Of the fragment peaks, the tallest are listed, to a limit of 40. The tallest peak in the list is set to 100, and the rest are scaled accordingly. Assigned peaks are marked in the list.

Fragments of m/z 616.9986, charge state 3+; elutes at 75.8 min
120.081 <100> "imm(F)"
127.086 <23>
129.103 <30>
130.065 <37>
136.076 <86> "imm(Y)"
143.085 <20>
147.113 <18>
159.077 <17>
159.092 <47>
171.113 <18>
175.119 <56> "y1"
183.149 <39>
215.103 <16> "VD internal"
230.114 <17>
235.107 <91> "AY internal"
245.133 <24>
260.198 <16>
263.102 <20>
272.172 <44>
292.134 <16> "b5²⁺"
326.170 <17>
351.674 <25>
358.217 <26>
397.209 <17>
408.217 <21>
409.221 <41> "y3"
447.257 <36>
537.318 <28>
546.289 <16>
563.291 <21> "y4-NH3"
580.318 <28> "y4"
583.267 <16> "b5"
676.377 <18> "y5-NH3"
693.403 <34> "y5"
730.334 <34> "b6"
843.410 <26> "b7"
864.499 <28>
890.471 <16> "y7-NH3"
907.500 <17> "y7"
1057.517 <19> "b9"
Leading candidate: LAM(ox)HNFLVDVIK(carb)AYR (85%)
Modified residues: oxidation on M3 and carbamylation on K12
Elemental formula: C84H133N23O22S
Species: Salpingoeca rosetta
Precursor neutral mass: 1847.974 Da
Order taken from the database: L1-N5, A13-Y14

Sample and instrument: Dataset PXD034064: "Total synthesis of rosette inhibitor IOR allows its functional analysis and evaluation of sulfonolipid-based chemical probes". Cleavage enzyme: trypsin.